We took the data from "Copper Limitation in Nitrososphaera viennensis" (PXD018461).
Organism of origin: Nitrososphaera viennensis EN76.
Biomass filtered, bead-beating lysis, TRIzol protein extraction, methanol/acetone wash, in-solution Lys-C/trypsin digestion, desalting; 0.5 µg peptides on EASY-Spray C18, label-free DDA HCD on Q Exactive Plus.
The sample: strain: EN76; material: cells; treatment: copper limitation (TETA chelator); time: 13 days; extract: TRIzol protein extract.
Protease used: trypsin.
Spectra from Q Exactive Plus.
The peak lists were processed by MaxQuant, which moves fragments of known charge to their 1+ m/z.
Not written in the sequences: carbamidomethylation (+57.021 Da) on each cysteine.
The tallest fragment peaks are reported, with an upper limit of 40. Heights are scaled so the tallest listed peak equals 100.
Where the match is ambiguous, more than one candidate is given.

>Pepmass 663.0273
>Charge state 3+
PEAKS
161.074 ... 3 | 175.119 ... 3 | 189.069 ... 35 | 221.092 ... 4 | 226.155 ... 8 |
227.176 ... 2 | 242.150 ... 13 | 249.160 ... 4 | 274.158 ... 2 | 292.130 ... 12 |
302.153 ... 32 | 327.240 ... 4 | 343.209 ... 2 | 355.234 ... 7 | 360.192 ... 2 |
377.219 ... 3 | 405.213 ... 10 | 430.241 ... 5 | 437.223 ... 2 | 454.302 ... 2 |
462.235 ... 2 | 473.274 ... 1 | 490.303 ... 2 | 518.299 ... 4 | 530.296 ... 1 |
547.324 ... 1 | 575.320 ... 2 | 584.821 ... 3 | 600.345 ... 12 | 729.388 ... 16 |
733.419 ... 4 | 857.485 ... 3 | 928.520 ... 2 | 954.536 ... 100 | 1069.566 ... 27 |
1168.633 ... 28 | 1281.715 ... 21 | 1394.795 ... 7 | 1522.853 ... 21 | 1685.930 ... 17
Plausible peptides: {"MGLYGALIVDPKEGLSPAR": "99%"}
Precursor mass error: -0.4 ppm; Share of listed intensity explained: 93%; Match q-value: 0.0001; From protein: Copper-containing nitrite reductase (NVIE_019250, A0A060HHW1); Location: 160-178; Organism: Nitrososphaera viennensis; Observed mass: 1986.060 Da
Assignments: y9 954.536; b2 189.069; b3 302.153; y11 1168.633; y10 1069.566; y15 1522.853; y12 1281.715; y16 1685.930; y7 729.388; internal GAL 242.150; y6 600.345; internal YGA 292.130; internal LYGA 405.213; internal PK 226.155; internal GALI 355.234; y13 1394.795; y4 430.241; internal YG 221.092; y14^2 733.419; y11^2 584.821; y8 857.485; y1 175.119; a2 161.074; a3 274.158; y18^2 928.520; y3 343.209; internal LI 227.176